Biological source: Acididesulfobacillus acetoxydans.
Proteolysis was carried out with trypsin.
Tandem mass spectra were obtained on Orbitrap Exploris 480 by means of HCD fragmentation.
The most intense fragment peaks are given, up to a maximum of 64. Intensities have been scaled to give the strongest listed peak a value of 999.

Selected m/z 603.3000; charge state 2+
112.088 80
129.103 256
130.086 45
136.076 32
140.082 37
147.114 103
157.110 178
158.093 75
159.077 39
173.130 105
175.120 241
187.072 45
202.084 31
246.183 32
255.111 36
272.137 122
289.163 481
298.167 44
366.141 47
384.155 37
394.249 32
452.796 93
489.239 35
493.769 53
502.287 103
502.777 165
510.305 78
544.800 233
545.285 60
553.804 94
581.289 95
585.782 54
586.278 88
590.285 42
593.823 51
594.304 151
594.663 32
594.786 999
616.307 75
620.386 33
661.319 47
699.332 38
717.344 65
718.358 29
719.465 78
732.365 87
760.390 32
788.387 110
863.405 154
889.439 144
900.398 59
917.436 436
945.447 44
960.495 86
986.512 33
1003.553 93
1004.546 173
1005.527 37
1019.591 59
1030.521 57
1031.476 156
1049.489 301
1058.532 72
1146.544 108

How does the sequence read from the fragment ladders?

The uncharged mass of the precursor at m/z 603.3000 (2+) is 1204.585 Da.

Start at 19.018 (water plus a proton) and follow the y series from the C-terminus:
y1 175.120: +156.102 = R
y2 289.163: +114.043 = N
y4 489.239: +200.076 = a gap, perhaps A + E, or C + P
y5 590.285: +101.046 = T
y6 661.319: +71.034 = A
y7 732.365: +71.046 = A
y8 863.405: +131.040 = M
y9 1049.489: +186.084 = W
Beyond the last y ion, up to the whole peptide (MH+): 156.10 = R

b fragments, read from the N-terminus, starting with one proton (1.007):
b ion 616.307: +615.300 = an unread stretch
b ion 717.344: +101.037 = T
b ion 788.387: +71.043 = A
b ion 917.436: +129.049 = E
b ion 1031.476: +114.040 = N
From the last b ion up to MH+ less water: 156.11 = R

We match the spectrum to RWMAATAENR, calculated mass 1204.577 Da.

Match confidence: 99%
Fragment ions:
m/z 112.09: imm R-NH3
m/z 157.11: y1-H2O+
m/z 158.09: y1-NH3+
m/z 175.12: y1+
m/z 272.14: y2-NH3+
m/z 289.16: y2+
m/z 489.24: y4+
m/z 590.29: y5+
m/z 594.79: precursor-NH3++
m/z 616.31: b5+
m/z 661.32: y6+
m/z 699.33: b6-H2O+
m/z 717.34: b6+
m/z 732.37: y7+
m/z 760.39: a7+
m/z 788.39: b7+
m/z 863.41: y8+
m/z 889.44: a8+
m/z 900.40: b8-NH3+
m/z 917.44: b8+
m/z 1031.48: b9+
m/z 1049.49: y9+